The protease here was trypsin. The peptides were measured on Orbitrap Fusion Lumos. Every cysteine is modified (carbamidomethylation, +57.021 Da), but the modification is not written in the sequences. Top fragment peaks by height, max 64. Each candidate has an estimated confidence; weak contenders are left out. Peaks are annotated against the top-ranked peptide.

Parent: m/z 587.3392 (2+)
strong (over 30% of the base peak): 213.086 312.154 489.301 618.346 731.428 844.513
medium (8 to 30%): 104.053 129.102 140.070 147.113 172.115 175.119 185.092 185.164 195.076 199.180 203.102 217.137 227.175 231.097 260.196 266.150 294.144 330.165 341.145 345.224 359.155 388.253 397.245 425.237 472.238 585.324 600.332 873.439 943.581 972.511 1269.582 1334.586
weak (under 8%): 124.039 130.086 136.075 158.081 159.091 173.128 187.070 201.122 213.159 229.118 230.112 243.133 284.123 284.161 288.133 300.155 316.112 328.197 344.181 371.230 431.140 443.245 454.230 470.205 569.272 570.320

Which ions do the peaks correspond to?
147.11 -> y1, 260.20 -> y2, 388.25 -> y3, 489.30 -> y4, 618.35 -> y5, 731.43 -> y6, 844.51 -> y7, 943.58 -> y8, 231.10 -> b2, 330.17 -> b3, 443.25 -> b4, 129.10 -> y1-H2O, 130.09 -> y1-NH3, 371.23 -> y3-NH3, 600.33 -> y5-H2O, 213.09 -> b2-H2O, 312.15 -> b3-H2O, 425.24 -> b4-H2O, 203.10 -> a2, 173.13 -> int(TV-CO), 185.16 -> int(VL-CO), 199.18 -> int(LI-CO), 201.12 -> int(TV), 213.16 -> int(VL), 227.18 -> int(LI), 230.11 -> int(TQ), 243.13 -> int(IE), 341.15 -> int(ETQ-H2O), 344.18 -> int(IET), 359.16 -> int(ETQ), 472.24 -> int(IETQ)

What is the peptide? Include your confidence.
ETVLIETQLK - secure, 99%

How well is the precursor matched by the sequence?
The mass error is -1.2 ppm, as the calculated m/z is 587.3399.